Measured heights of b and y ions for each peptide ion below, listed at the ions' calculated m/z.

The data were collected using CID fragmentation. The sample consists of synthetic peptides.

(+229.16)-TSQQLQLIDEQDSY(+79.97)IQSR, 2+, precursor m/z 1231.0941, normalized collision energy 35
390.210	4	y(3)
418.250	3	b(2)
503.294	6	y(4)
546.308	10	b(3)
674.367	26	b(4)
717.301	1	y(11)^2
746.323	7	y(5)
787.451	24	b(5)
833.355	84	y(6)
837.872	2	y(13)^2
915.510	49	b(6)
948.382	15	y(7)
958.443	1	y(15)^2
1028.594	49	b(7)
1065.989	17	y(17)^2
1076.441	3	y(8)
1141.678	63	b(8)
1205.483	34	y(9)
1256.705	100	b(9)
1320.510	53	y(10)
1385.747	20	b(10)
1433.594	25	y(11)
1513.806	15	b(11)
1546.678	23	y(12)
1628.833	61	b(12)
1715.865	3	b(13)
1787.821	8	y(14)
1958.895	2	b(14)

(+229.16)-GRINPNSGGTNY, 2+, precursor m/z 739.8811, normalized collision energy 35
296.124	7	y(2)
441.261	22	b(6)^2
443.293	15	b(2)
484.777	15	b(7)^2
511.215	7	y(5)
513.288	15	b(8)^2
541.799	19	b(9)^2
556.377	11	b(3)
592.323	33	b(10)^2
598.247	4	y(6)
649.344	100	b(11)^2
670.420	81	b(4)
767.473	4	b(5)
809.342	44	y(8)
881.515	22	b(6)
923.385	7	y(9)
968.547	11	b(7)
1025.569	11	b(8)
1082.590	11	b(9)
1183.638	11	b(10)

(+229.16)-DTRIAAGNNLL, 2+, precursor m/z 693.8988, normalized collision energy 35
345.197	23	b(1)
359.229	2	y(3)
393.737	2	b(5)^2
429.256	3	b(6)^2
446.245	1	b(2)
457.766	2	b(7)^2
514.788	14	b(8)^2
571.809	100	b(9)^2
601.330	1	y(6)
602.346	7	b(3)
628.351	81	b(10)^2
672.367	5	y(7)
715.430	1	b(4)
785.452	2	y(8)
786.467	4	b(5)
857.504	3	b(6)
914.526	3	b(7)
941.553	2	y(9)
1028.569	3	b(8)
1042.600	44	y(10)
1142.612	5	b(9)

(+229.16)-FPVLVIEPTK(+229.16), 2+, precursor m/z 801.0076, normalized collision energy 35
376.276	14	y(1)
377.239	52	b(1)
474.291	4	b(2)
477.323	3	y(2)
573.360	20	b(3)
574.376	100	y(3)
612.892	5	y(9)^2
686.444	36	b(4)
703.419	30	y(4)
785.512	36	b(5)
816.503	38	y(5)
898.596	25	b(6)
915.571	28	y(6)
1027.639	50	b(7)
1028.655	34	y(7)
1127.724	3	y(8)
1224.776	94	y(9)
1225.739	47	b(9)

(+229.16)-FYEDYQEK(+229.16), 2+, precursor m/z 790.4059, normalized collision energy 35
376.276	60	y(1)
377.239	40	b(1)
505.318	31	y(2)
540.302	22	b(2)
633.377	16	y(3)
669.345	38	b(3)
784.371	100	b(4)
796.440	81	y(4)
911.467	47	y(5)
947.435	17	b(5)
1040.510	25	y(6)
1075.493	18	b(6)
1203.573	53	y(7)
1204.536	72	b(7)

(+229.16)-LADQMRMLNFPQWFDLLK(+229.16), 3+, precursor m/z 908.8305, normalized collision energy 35
343.254	8	b(1)
359.239	2	y(4)^2
376.276	41	y(1)
414.291	5	b(2)
432.773	1	y(5)^2
472.763	2	b(6)^2
489.360	21	y(2)
525.813	1	y(6)^2
529.318	45	b(3)
538.283	5	b(7)^2
589.842	3	y(7)^2
594.825	2	b(8)^2
602.444	54	y(3)
638.369	12	y(8)^2
651.847	16	b(9)^2
657.377	7	b(4)
711.903	19	y(9)^2
717.471	27	y(4)
725.381	26	b(10)^2
768.924	4	y(10)^2
773.907	22	b(11)^2
788.417	7	b(5)
837.937	33	b(12)^2
864.539	43	y(5)
890.987	44	y(12)^2
930.976	24	b(13)^2
944.518	4	b(6)
969.037	3	y(13)^2
1004.510	20	b(14)^2
1034.557	4	y(14)^2
1050.619	18	y(6)
1062.024	100	b(15)^2
1075.559	11	b(7)
1098.587	49	y(15)^2
1118.566	23	b(16)^2
1156.100	5	y(16)^2
1175.108	11	b(17)^2
1178.677	3	y(7)
1188.643	10	b(8)
1191.619	20	y(17)^2
1275.730	35	y(8)
1302.686	6	b(9)
1422.798	6	y(9)
1449.754	17	b(10)
1536.841	3	y(10)
1546.807	1	b(11)
1649.925	1	y(11)
1674.866	3	b(12)
1780.966	2	y(12)

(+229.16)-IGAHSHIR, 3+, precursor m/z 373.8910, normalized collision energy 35
175.119	35	y(1)
213.135	13	y(3)^2
256.651	28	y(4)^2
288.203	27	y(2)
304.690	67	b(4)^2
325.180	29	y(5)^2
343.254	7	b(1)
348.206	44	b(5)^2
360.699	44	y(6)^2
389.209	9	y(7)^2
400.276	13	b(2)
416.735	18	b(6)^2
425.262	49	y(3)
471.313	100	b(3)
473.277	34	b(7)^2
512.294	87	y(4)
608.372	16	b(4)
649.353	3	y(5)
695.404	3	b(5)

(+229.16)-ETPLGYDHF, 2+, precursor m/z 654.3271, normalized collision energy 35
303.145	17	y(2)
359.213	5	b(1)
418.172	8	y(3)
460.260	9	b(2)
571.788	100	b(8)^2
581.235	28	y(4)
638.257	7	y(5)
670.397	11	b(4)
727.419	11	b(5)
848.394	5	y(7)
890.482	20	b(6)
949.441	3	y(8)
1005.509	68	b(7)

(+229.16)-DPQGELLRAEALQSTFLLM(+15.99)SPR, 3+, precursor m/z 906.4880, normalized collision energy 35
345.197	27	b(1)
669.864	13	b(10)^2
756.373	13	b(5)
761.925	7	b(12)^2
825.954	13	b(13)^2
869.457	13	b(6)
879.476	27	y(7)
981.546	13	y(17)^2
993.528	13	b(16)^2
1050.070	7	b(17)^2
1180.130	7	b(19)^2
1187.133	100	y(21)^2

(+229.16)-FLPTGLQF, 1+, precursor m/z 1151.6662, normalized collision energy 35
377.239	42	b(1)
464.250	1	y(4)
490.323	100	b(2)
565.298	1	y(5)
587.375	3	b(3)
662.351	47	y(6)
688.423	17	b(4)
745.445	33	b(5)
775.435	24	y(7)
858.529	53	b(6)
986.587	51	b(7)

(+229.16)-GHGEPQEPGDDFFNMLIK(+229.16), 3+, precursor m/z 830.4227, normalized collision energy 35
301.726	2	y(3)^2
354.187	1	b(5)^2
367.246	1	y(4)^2
376.276	52	y(1)
418.217	4	b(6)^2
424.251	6	b(2)
481.272	4	b(3)
482.738	2	b(7)^2
489.360	68	y(2)
531.264	3	b(8)^2
559.775	2	b(9)^2
571.336	3	y(7)^2
602.444	50	y(3)
610.315	52	b(4)
617.289	15	b(10)^2
628.849	3	y(8)^2
686.363	2	y(9)^2
707.367	2	b(5)
714.873	3	y(10)^2
733.484	23	y(4)
763.400	52	y(11)^2
821.870	11	b(13)^2
835.426	7	b(6)
847.527	29	y(5)
878.892	25	b(14)^2
891.950	1	y(13)^2
944.412	92	b(15)^2
964.469	69	b(7)
994.596	20	y(6)
1000.954	100	b(16)^2
1033.509	5	y(16)^2
1057.496	67	b(17)^2
1102.038	1	y(17)^2
1118.543	1	b(9)
1141.664	9	y(7)
1233.570	3	b(10)
1256.691	6	y(8)
1348.597	3	b(11)
1371.718	1	y(9)
1428.740	2	y(10)
1495.665	1	b(12)
1525.792	10	y(11)
1642.734	1	b(13)

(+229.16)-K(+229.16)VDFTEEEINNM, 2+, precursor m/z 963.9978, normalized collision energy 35
378.144	1	y(3)
587.428	6	b(1)
589.845	7	b(6)^2
654.366	15	b(7)^2
686.497	4	b(2)
718.887	77	b(8)^2
749.313	2	y(6)
775.429	42	b(9)^2
801.523	32	b(3)
832.451	33	b(10)^2
889.472	100	b(11)^2
948.592	3	b(4)
1049.640	4	b(5)
1126.472	3	y(9)
1178.682	8	b(6)
1307.725	7	b(7)
1436.767	9	b(8)
1549.851	9	b(9)
1663.894	1	b(10)